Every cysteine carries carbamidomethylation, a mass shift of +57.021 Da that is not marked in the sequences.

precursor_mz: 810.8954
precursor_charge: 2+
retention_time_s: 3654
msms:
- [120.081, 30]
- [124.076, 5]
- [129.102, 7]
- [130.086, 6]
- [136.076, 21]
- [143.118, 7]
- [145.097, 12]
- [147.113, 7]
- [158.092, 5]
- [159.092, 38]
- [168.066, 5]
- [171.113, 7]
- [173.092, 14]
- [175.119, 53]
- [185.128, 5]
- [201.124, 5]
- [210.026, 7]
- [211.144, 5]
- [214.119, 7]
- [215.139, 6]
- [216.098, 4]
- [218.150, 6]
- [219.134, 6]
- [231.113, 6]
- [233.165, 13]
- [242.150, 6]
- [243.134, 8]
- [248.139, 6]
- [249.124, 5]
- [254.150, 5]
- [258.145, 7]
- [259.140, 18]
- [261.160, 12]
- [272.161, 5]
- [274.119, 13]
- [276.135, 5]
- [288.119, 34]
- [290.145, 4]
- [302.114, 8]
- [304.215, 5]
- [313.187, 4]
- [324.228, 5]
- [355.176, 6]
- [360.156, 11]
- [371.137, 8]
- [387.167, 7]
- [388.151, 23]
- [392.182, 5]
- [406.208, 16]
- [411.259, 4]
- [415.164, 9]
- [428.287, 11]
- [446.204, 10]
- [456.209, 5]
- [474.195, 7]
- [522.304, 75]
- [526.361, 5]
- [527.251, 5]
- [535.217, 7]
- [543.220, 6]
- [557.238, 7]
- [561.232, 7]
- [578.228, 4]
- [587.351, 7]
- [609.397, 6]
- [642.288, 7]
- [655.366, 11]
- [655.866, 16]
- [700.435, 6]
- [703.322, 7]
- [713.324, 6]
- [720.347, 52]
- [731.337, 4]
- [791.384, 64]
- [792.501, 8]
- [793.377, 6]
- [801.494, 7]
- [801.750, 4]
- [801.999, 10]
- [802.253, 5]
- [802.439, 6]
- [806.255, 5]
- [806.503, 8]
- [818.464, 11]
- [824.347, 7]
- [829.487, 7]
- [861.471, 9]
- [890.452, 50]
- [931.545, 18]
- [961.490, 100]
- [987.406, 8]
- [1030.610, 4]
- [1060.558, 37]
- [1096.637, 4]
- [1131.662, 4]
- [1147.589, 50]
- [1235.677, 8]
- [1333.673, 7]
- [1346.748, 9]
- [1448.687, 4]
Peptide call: TADWSVAVAPFWDR - near certain
Modified residues: none | Molecular formula: C76H105N19O21 | Monoisotopic mass: 1619.7732 Da | Error: +1.9 ppm | Bonds covered: 10 of 13 | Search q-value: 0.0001 | Protein's organism: Synechocystis sp. | Measured neutral mass: 1619.776 Da | Order not fixed by the main ion series: T1-A2, P10-W12
Fragment annotation:
- y1, 175.119
- y2, 290.145
- y5, 720.347
- y6, 791.384
- y7, 890.452
- y8, 961.490
- y9, 1060.558
- y10, 1147.589
- y11, 1333.673
- y12, 1448.687
- b2, 173.092
- b3, 288.119
- b4, 474.195
- b5, 561.232
- b7, 731.337
- y1-NH3, 158.092
- y5-NH3, 703.322
- b5-H2O, 543.220
- b6-H2O, 642.288
- b7-H2O, 713.324
- a2, 145.097
- a4, 446.204
- internal VA-CO, 143.118
- internal VA, 171.113
- internal AVA, 242.150
- internal SVA, 258.145
- internal WS, 274.119
- internal DW, 302.114
- immonium F, 120.081
- immonium W, 159.092

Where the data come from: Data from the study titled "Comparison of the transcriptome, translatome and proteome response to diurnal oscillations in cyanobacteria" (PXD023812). Source species: Synechocystis sp. PCC 6803 substr. GT-I. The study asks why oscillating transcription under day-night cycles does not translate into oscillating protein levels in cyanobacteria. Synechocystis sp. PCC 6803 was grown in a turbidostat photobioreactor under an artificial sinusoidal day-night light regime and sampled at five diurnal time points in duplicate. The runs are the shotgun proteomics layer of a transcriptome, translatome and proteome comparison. Sample details: strain: PCC 6803 substrain GT-I; material: cells; medium: BG-11; setting: turbidostat photobioreactor, artificial day-night light regime, 7% CO2. Protein digestion was performed with trypsin. Acquired on Q Exactive HF with HCD.